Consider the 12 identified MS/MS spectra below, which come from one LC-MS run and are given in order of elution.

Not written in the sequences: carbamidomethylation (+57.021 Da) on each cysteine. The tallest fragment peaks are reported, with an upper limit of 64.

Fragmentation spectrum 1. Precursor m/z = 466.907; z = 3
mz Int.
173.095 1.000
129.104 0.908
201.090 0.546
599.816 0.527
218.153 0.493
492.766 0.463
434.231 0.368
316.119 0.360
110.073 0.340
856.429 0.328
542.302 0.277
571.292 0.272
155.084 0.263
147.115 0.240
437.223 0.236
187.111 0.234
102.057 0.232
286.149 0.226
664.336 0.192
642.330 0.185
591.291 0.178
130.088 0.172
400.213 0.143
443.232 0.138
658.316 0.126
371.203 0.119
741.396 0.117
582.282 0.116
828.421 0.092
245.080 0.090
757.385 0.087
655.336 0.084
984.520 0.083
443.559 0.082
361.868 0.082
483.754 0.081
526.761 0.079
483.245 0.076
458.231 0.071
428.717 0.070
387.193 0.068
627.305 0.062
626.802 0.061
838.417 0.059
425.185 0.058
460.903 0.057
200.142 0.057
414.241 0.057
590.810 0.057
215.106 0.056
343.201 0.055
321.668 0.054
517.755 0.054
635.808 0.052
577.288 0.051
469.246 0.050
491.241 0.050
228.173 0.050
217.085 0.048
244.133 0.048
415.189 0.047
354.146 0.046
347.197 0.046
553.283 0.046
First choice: AEDVKDVAHSEAK
Probability correct: 99%
Modified residues: none
Cleavages seen: 12 of 12
Order not fixed by the main ion series: none
Peak identities: 102.06: imm. E | 110.07: imm. H | 129.10: y1-H2O | 130.09: y1-NH3 | 147.12: y1 | 173.10: a2 | 187.11: int. DV-CO | 200.14: y2-H2O | 201.09: b2 | 215.11: int. DV | 217.09: int. SE | 218.15: y2 | 228.17: int. VK | 244.13: int. KD | 245.08: int. ED | 286.15: y5 2+ | 316.12: b3 | 321.67: y6 2+ | 343.20: int. DVK | 347.20: y3 | 354.15: int. HSE | 361.87: y10 3+ | 371.20: y7 2+ | 387.19: a4 | 400.21: y11 3+ | 414.24: int. KDVA | 415.19: b4 | 425.19: int. AHSE | 428.72: y8 2+ | 434.23: y4 | 458.23: int. DVKD | 460.90: p-H2O 3+ | 483.25: b9 2+ | 492.77: y9 2+ | 517.76: b10-H2O 2+ | 526.76: b10 2+ | 542.30: y10 2+ | 553.28: y5-H2O | 571.29: y5 | 582.28: b11-H2O 2+ | 590.81: y11-H2O 2+ | 599.82: y11 2+ | 626.80: b12 2+ | 627.31: b12 2+ iso1 | 642.33: y6 | 655.34: y12-H2O 2+ | 658.32: b6 | 664.34: y12 2+ | 741.40: y7 | 757.39: b7 | 828.42: b8 | 838.42: y8-H2O | 856.43: y8 | 984.52: y9

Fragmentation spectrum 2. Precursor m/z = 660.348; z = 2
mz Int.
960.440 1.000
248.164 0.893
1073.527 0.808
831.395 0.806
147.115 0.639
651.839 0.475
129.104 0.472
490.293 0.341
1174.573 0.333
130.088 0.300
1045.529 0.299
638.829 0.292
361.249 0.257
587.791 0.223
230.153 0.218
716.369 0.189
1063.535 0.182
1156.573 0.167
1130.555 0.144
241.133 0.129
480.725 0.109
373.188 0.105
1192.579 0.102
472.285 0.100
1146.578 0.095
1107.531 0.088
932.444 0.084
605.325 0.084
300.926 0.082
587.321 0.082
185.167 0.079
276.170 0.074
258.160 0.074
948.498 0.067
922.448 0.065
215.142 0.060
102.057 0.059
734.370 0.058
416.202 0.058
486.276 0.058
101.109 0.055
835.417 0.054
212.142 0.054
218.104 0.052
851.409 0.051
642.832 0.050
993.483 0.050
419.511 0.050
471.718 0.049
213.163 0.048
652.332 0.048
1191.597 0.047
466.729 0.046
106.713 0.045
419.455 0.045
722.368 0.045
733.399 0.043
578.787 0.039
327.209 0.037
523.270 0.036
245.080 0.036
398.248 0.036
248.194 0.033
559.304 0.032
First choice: VINAAEYGQAQR
Probability correct: 90%
Modified residues: none
Cleavages seen: 6 of 11
Order not fixed by the main ion series: V1-I2, G8-R12
Peak identities: 102.06: imm. E | 185.17: a2 | 213.16: b2 | 327.21: b3 | 398.25: b4 | 559.30: y5 | 651.84: p-NH3 2+ | 722.37: y6 | 851.41: y7 | 922.45: y8 | 993.48: y9 | 1107.53: y10
Probable second peptide in the scan: TRDLTEDELTK (2+, m/z 660.85): 147.12: y1 | 248.16: y2 | 258.16: b2 | 361.25: y3 | 373.19: b3 | 486.28: b4 | 490.29: y4 | 587.32: b5 | 605.33: y5 | 716.37: b6 | 734.37: y6 | 831.40: b7 | 835.42: y7 | 948.50: y8 | 960.44: b8 | 1063.54: y9 | 1073.53: b9 | 1174.57: b10

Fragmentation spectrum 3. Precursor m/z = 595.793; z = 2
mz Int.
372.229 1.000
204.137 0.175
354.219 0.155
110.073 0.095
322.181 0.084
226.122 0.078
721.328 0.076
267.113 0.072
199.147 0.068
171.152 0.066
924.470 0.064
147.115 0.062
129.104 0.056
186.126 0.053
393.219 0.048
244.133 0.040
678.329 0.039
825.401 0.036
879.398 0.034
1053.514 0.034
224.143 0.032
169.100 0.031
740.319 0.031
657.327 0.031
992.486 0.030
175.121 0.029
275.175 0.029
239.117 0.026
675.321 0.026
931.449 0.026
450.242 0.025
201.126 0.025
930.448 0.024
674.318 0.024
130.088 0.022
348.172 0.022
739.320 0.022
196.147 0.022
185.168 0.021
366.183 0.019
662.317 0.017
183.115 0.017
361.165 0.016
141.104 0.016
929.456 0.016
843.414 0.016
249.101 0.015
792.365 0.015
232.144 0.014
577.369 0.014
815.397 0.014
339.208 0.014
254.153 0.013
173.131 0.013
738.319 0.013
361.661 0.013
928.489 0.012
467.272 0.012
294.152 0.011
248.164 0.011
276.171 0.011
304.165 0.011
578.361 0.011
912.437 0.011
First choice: HEVFPYNER
Probability correct: 90%
Modified residues: none
Cleavages seen: 6 of 8
Order not fixed by the main ion series: P5-N7
Peak identities: 110.07: imm. H | 175.12: y1 | 239.12: a2 | 249.10: b2-H2O | 267.11: b2 | 304.17: y2 | 348.17: b3-H2O | 366.18: b3 | 678.33: y5 | 825.40: y6 | 924.47: y7 | 1053.51: y8
Probable second peptide in the scan: VVISAPASGDM[+15.9949]K (2+, m/z 595.82): 147.12: y1 | 199.15: b2 | 294.15: y2 | 721.33: y7 | 792.37: y8 | 879.40: y9 | 992.49: y10

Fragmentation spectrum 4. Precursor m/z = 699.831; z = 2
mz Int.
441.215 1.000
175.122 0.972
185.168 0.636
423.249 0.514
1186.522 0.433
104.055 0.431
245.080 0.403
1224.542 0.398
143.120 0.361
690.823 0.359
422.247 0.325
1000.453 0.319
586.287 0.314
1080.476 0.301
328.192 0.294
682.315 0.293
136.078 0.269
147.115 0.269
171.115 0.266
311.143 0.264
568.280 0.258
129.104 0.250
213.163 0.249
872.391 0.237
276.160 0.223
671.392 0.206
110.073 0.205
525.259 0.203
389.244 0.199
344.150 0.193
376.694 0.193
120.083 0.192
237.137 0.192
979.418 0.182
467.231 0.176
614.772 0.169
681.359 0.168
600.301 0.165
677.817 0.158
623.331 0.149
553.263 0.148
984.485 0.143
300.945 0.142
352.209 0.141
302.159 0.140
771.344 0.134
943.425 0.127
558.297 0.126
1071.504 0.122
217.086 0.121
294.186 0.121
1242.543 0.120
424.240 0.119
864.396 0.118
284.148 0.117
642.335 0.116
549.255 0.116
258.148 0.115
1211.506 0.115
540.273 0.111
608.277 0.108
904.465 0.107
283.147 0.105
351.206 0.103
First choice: GLMTDEERYER
Probability correct: 99%
Modified residues: none
Cleavages seen: 7 of 10
Protein match: DNA-directed RNA polymerase subunit beta' (rpoC, P77839)
Order not fixed by the main ion series: G1-L2, T4-D5, Y9-E10
Peak identities: 104.06: imm. M | 136.08: imm. Y | 143.12: a2 | 171.12: b2 | 175.12: y1 | 284.15: b3-H2O | 302.16: b3 | 376.69: y5 2+ | 441.22: y6 2+ | 467.23: y3 | 549.26: y8 2+ | 614.77: y9 2+ | 623.33: y4 | 690.82: p-H2O 2+ | 864.40: y6-NH3 | 979.42: y7-NH3 | 1080.48: y8-NH3 | 1211.51: y9-NH3 | 1224.54: b10

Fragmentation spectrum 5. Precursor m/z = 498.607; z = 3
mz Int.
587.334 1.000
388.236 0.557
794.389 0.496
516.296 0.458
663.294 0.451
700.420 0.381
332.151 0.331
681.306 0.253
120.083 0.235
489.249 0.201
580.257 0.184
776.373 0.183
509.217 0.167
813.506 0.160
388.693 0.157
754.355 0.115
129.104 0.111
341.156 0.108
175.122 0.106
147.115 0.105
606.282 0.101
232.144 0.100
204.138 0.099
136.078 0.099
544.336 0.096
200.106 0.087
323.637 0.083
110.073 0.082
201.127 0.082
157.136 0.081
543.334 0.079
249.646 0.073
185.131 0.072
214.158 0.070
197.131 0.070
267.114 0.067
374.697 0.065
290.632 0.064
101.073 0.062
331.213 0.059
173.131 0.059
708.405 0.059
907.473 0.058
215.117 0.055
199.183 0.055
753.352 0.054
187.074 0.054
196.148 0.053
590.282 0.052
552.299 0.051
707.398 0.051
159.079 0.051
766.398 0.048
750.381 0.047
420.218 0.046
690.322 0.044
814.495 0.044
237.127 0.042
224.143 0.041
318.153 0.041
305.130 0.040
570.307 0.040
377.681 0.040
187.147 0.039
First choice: HEQNATLIAQGVGR
Probability correct: 99%
Modified residues: none
Cleavages seen: 11 of 13
Order not fixed by the main ion series: H1-E2, Q3-N4
Peak identities: 101.07: imm. Q | 110.07: imm. H | 157.14: int. IA-CO | 175.12: y1 | 185.13: int. IA | 200.11: int. AQ | 215.12: y2-NH3 | 232.14: y2 | 267.11: b2 | 290.63: b5 2+ | 331.21: y3 | 332.15: b6-H2O 2+ | 341.16: b6 2+ | 388.24: y4 | 388.69: b7-H2O 2+ | 509.22: b4 | 516.30: y5 | 570.31: y6-NH3 | 580.26: b5 | 587.33: y6 | 663.29: b6-H2O | 681.31: b6 | 700.42: y7 | 766.40: a7 | 776.37: b7-H2O | 794.39: b7 | 813.51: y8 | 907.47: b8

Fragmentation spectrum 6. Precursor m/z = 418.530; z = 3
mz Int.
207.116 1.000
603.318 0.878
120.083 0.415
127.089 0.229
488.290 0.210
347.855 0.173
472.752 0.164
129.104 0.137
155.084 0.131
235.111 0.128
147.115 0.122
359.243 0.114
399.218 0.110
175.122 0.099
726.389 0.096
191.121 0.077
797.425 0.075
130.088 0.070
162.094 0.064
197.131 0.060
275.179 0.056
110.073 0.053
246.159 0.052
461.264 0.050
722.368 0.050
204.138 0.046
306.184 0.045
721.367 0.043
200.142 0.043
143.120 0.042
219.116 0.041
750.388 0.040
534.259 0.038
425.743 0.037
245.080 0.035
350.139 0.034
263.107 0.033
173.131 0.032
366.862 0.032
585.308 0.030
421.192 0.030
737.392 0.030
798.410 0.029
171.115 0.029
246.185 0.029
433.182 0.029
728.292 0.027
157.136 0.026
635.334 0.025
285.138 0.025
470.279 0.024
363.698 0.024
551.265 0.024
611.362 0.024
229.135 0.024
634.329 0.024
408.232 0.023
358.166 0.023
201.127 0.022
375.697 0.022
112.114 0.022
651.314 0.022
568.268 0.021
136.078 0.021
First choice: QIFHCFGCGK
Probability correct: 90%
Modified residues: only the fixed ones
Cleavages seen: 6 of 9
Protein match: DNA primase (dnaG, A0A2X0PY11)
Order not fixed by the main ion series: Q1-F3, G7-C8
Peak identities: 110.07: imm. H | 120.08: imm. F | 129.10: y1-H2O | 130.09: y1-NH3 | 147.12: y1 | 204.14: y2 | 421.19: y4 | 433.18: y7 2+ | 568.27: y5 | 728.29: y6
Probable second peptide in the scan: SFDELAR (2+, m/z 419.21): 175.12: y1 | 235.11: b2 | 246.16: y2 | 350.14: b3 | 359.24: y3 | 488.29: y4 | 603.32: y5 | 750.39: y6

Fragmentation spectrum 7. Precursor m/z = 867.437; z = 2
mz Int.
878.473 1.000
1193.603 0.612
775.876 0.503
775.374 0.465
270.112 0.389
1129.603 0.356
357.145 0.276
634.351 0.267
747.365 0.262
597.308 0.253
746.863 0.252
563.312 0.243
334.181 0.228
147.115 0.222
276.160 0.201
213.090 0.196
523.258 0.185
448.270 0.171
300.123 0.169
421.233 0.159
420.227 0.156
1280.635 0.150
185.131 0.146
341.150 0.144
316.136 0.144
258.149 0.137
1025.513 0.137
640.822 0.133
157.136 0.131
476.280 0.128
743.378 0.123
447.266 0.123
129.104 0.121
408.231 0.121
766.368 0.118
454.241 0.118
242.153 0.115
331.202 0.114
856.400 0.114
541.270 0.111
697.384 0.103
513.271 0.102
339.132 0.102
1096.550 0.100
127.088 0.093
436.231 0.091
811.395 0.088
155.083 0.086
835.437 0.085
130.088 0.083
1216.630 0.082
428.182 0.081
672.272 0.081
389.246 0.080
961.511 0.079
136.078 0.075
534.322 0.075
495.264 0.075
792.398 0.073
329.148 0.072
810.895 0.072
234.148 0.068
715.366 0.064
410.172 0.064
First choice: LAGPDSPAM[+15.9949]PFASSIEK
Probability correct: 99%
Modified residues: oxidation on M9
Cleavages seen: 14 of 16
Protein match: Alpha-ketoacid dehydrogenase subunit beta (CNY62_01965, A0A1D2K762)
Order not fixed by the main ion series: P4-D5, P10-F11
Peak identities: 127.09: int. GP-CO | 129.10: y1-H2O | 130.09: y1-NH3 | 147.12: y1 | 155.08: int. GP | 157.14: a2 | 185.13: b2 | 213.09: int. PD | 242.15: b3 | 258.15: y2-H2O | 270.11: int. GPD | 276.16: y2 | 300.12: int. PDS | 316.14: int. PAM[+15.9949] | 341.15: int. AGPD | 357.15: int. GPDS | 389.25: y3 | 454.24: b5 | 476.28: y4 | 513.27: a6 | 523.26: b6-H2O | 541.27: b6 | 563.31: y5 | 597.31: y11 2+ | 634.35: y6 | 640.82: y12 2+ | 743.38: y15-CH4SO 2+ | 746.86: y14 2+ | 747.37: y14 2+ iso1 | 766.37: y15-H2O 2+ | 775.37: y15 2+ | 775.88: y15 2+ iso1 | 792.40: b9-CH4SO | 810.90: y16 2+ | 811.40: y16 2+ iso1 | 835.44: p-CH4SO 2+ | 856.40: b9 | 878.47: y8 | 961.51: y9-CH4SO | 1025.51: y9 | 1096.55: y10 | 1129.60: y11-CH4SO | 1193.60: y11 | 1280.64: y12

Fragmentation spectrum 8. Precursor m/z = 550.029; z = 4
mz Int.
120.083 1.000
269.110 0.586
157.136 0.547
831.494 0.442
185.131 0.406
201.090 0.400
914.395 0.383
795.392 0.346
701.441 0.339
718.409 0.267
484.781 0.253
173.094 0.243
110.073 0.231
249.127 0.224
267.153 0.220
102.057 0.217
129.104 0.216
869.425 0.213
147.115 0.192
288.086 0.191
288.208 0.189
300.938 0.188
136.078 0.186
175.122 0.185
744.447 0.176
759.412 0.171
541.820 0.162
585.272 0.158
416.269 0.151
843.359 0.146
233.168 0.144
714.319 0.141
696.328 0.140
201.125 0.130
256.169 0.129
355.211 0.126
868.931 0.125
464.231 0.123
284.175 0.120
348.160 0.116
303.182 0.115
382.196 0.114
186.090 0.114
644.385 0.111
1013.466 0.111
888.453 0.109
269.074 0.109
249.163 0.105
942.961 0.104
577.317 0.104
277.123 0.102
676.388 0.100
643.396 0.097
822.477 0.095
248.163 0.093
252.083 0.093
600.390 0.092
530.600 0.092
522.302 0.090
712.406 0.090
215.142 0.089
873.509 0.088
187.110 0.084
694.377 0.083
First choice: IAEFFPTHQLVAEEDDAHK
Probability correct: 99%
Modified residues: none
Cleavages seen: 11 of 18
Order not fixed by the main ion series: I1-A2, E3-F4, P6-L10
Peak identities: 102.06: imm. E | 110.07: imm. H | 120.08: imm. F | 129.10: y1-H2O | 147.12: y1 | 157.14: a2 | 185.13: b2 | 267.15: y2-NH3 | 284.18: y2 | 348.16: int. AEF | 355.21: y3 | 464.23: int. PTHQ | 530.60: y14 3+ | 577.32: int. PTHQL | 585.27: y5 | 676.39: int. PTHQLV | 714.32: y6 | 795.39: y14 2+ | 843.36: y7 | 868.93: y15 2+ | 869.43: y15 2+ iso1 | 914.40: y8 | 1013.47: y9

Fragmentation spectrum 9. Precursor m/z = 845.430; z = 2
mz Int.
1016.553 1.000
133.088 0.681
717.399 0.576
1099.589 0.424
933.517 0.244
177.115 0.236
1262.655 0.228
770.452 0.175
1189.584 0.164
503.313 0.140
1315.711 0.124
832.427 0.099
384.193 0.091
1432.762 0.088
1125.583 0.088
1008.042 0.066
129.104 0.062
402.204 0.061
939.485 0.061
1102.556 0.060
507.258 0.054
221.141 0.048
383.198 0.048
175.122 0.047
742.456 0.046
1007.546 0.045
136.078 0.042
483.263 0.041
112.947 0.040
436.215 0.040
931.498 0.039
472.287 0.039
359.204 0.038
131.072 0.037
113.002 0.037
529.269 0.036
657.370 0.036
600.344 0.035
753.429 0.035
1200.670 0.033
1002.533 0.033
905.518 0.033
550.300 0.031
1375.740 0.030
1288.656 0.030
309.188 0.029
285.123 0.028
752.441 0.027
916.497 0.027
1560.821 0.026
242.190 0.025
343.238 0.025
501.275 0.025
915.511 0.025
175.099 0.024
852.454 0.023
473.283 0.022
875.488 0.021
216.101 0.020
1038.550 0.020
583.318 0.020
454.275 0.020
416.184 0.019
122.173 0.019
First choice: VSNTVSYSNAFM[+15.9949]VVR
Probability correct: 90%
Modified residues: oxidation on M12
Cleavages seen: 6 of 14
Protein match: DUF948 domain-containing protein (BTBSAS_200006, A0A1D2JX49)
Order not fixed by the main ion series: V1-T4, N9-V14
Peak identities: 136.08: imm. Y | 175.12: y1 | 384.19: b4-H2O | 402.20: b4 | 473.28: a5 | 483.26: b5-H2O | 501.28: b5 | 852.45: y7 | 875.49: y8-CH4SO | 939.49: y8 | 1038.55: y9-CH4SO | 1102.56: y9 | 1125.58: y10-CH4SO | 1189.58: y10 | 1288.66: y11

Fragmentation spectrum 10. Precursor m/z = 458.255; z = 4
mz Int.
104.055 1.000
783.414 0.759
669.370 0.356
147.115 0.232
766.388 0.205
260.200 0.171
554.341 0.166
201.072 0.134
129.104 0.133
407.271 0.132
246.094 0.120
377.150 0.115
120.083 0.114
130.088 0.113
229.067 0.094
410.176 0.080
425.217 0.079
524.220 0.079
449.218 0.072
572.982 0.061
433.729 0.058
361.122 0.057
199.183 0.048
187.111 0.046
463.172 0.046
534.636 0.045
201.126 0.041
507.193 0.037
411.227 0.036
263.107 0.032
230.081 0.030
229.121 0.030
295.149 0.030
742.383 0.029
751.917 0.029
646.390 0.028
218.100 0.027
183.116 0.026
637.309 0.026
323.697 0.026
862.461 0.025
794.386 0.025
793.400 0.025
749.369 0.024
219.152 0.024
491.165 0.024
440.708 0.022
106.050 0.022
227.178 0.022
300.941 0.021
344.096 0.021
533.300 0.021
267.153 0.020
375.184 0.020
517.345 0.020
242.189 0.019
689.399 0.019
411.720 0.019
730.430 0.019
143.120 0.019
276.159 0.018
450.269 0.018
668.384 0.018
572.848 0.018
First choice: LDVLREELSELKEEK
Probability correct: 90%
Modified residues: none
Cleavages seen: 8 of 14
Protein match: Chaperone protein ClpB (clpB, A0A2X0QM83)
Order not fixed by the main ion series: L4-L8, S9-E10, K12-E13
Peak identities: 129.10: y1-H2O | 130.09: y1-NH3 | 147.12: y1 | 201.13: a2 | 229.12: b2 | 267.15: y4 2+ | 276.16: y2 | 323.70: y5 2+ | 533.30: y4 | 534.64: y13 3+ | 572.98: y14 3+ | 646.39: y5 | 751.92: y12 2+ | 862.46: y7
Probable second peptide in the scan: MNDFFLK (2+, m/z 457.73): 246.09: b2 | 260.20: y2 | 361.12: b3 | 407.27: y3 | 554.34: y4 | 669.37: y5 | 783.41: y6

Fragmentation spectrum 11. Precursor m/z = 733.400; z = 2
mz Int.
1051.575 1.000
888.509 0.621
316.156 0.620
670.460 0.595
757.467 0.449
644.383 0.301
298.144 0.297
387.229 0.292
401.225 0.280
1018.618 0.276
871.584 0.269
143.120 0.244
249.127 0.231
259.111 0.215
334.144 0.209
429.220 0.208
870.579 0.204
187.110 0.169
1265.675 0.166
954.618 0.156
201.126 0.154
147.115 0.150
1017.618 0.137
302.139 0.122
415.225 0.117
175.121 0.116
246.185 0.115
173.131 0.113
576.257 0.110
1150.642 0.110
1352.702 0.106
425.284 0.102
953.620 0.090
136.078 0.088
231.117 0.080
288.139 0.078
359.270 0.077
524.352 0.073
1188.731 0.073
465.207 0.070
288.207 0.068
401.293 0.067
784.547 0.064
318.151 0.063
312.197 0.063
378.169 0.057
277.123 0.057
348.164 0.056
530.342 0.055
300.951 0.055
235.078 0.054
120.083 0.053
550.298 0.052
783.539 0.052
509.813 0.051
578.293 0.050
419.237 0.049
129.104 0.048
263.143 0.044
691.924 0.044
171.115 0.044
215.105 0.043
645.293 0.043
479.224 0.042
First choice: LSDVYMINELLR
Probability correct: 99%
Modified residues: none
Cleavages seen: 11 of 11
Protein match: UDP-N-acetylglucosamine 1-carboxyvinyltransferase (murA, A0A1D2JY01)
Order not fixed by the main ion series: none
Peak identities: 136.08: imm. Y | 173.13: a2 | 175.12: y1 | 187.11: int. DV-CO | 201.13: b2 | 215.11: int. DV | 263.14: int. VY | 288.21: y2 | 298.14: b3-H2O | 302.14: int. SDV | 316.16: b3 | 378.17: int. DVY | 387.23: a4 | 401.29: y3 | 415.23: b4 | 465.21: int. SDVY | 530.34: y4 | 550.30: a5 | 578.29: b5 | 644.38: y5 | 757.47: y6 | 888.51: y7 | 1051.58: y8 | 1150.64: y9 | 1265.68: y10 | 1352.70: y11
Probable second peptide in the scan: EFGIM[+15.9949]SIPTLLVK (2+, m/z 732.42): 147.12: y1 | 246.19: y2 | 277.12: b2 | 334.14: b3 | 359.27: y3 | 670.46: y6 | 870.58: y8 | 1017.62: y9

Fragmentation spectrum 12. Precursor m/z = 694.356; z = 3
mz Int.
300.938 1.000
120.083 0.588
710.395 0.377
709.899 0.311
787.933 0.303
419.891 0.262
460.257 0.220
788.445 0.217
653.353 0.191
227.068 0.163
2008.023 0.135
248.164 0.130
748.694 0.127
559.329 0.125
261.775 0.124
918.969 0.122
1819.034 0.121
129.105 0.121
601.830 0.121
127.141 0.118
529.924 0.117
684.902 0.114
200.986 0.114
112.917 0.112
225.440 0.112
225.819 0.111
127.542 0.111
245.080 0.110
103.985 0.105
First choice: EDFDGVLNEFDKIVGLDR
Probability correct: 90%
Modified residues: none
Cleavages seen: 6 of 17
Protein match: Probable endonuclease 4 (nfo, A0A1D2KD27)
Order not fixed by the main ion series: E1-D2, F3-D4, G5-V6, N8-I13, G15-R18
Peak identities: 120.08: imm. F | 227.07: b2-H2O | 245.08: b2 | 460.26: y4 | 559.33: y5 | 653.35: y11 2+ | 709.90: y12 2+ | 710.40: y12 2+ iso1 | 787.93: y14 2+

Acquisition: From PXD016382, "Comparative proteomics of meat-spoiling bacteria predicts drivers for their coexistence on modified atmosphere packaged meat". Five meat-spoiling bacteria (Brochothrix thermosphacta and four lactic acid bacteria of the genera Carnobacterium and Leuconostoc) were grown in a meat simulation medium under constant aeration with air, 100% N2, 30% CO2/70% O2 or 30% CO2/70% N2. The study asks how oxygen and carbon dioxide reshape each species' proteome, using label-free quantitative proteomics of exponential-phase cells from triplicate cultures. Sample conditions: material: bacterial cells; medium: meat simulation medium; time: exponential growth phase. Protease: trypsin. MS/MS on Q Exactive HF-X, fragmentation by HCD.